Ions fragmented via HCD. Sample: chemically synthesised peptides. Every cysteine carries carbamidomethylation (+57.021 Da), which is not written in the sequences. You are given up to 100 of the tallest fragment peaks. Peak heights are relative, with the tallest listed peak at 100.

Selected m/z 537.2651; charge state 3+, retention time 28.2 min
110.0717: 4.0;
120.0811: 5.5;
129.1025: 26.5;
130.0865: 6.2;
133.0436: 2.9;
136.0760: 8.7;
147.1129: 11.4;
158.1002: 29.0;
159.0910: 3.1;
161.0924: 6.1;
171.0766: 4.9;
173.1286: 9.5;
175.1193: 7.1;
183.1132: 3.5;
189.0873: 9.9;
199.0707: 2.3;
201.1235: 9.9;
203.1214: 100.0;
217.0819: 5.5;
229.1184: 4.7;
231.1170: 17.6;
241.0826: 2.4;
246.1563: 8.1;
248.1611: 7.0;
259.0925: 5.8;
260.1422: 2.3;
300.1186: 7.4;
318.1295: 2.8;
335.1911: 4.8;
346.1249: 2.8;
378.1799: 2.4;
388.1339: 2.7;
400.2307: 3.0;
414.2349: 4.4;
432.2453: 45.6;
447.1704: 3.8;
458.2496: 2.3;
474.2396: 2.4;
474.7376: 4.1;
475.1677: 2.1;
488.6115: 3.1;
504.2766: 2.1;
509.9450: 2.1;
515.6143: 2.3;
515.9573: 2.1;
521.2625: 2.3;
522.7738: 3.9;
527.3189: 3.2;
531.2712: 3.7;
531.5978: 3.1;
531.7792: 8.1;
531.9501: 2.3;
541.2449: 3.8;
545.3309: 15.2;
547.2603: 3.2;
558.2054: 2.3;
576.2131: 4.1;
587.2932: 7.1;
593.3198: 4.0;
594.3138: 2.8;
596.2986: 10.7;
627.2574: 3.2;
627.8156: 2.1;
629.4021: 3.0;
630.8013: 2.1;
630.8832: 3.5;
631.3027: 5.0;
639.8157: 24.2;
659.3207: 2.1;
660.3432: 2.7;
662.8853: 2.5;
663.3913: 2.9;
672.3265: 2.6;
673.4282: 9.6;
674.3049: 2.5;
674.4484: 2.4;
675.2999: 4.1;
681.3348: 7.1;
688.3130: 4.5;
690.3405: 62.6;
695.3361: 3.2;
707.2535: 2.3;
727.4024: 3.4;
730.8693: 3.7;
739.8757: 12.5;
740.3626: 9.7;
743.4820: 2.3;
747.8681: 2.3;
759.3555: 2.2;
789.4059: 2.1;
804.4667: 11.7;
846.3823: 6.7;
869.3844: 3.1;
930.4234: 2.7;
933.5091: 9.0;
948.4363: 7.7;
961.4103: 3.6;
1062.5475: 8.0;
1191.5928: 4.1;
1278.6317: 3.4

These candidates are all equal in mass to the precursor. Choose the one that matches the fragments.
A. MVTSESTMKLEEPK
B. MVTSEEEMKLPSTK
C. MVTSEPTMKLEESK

It's B: MVTSEEEMKLPSTK.

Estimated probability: 0.99
Peak identities: y(1) +K = 147.1129, y(2) +T = 248.1611, y(3) +S = 335.1911, y(4) +P = 432.2453, y(5) +L = 545.3309, y(6) +K = 673.4282, y(7) +M = 804.4667, y(8) +E = 933.5091, y(9) +E = 1062.5475, y(9)²⁺ = 531.7792, y(10) +E = 1191.5928, y(10)²⁺ = 596.2986, y(11) +S = 1278.6317, y(11)²⁺ = 639.8157, y(12)²⁺ +T = 690.3405, y(13)²⁺ +V = 739.8757, b(2) +MV = 231.1170, y(1)-H2O = 129.1025, y(1)-NH3 = 130.0865, y(4)-H2O = 414.2349, y(5)-H2O = 527.3189, y(8)-H2O²⁺ = 458.2496, y(9)-H2O²⁺ = 522.7738, y(10)-H2O²⁺ = 587.2932, y(11)-NH3²⁺ = 631.3027, y(12)-H2O²⁺ = 681.3348, y(13)-H2O²⁺ = 730.8693, a(2) = 203.1214, internal TS-CO = 161.0924, internal TS-H2O = 171.0766, internal VT-CO = 173.1286, internal VT-H2O = 183.1132, internal TS = 189.0873, internal SE-H2O = 199.0707, internal VT = 201.1235, internal SE = 217.0819, internal EE-H2O = 241.0826, internal EE = 259.0925, internal MK = 260.1422, internal TSE-H2O = 300.1186, internal TSE = 318.1295, internal SEE = 346.1249, internal EEE = 388.1339, internal TSEE = 447.1704, internal SEEE = 475.1677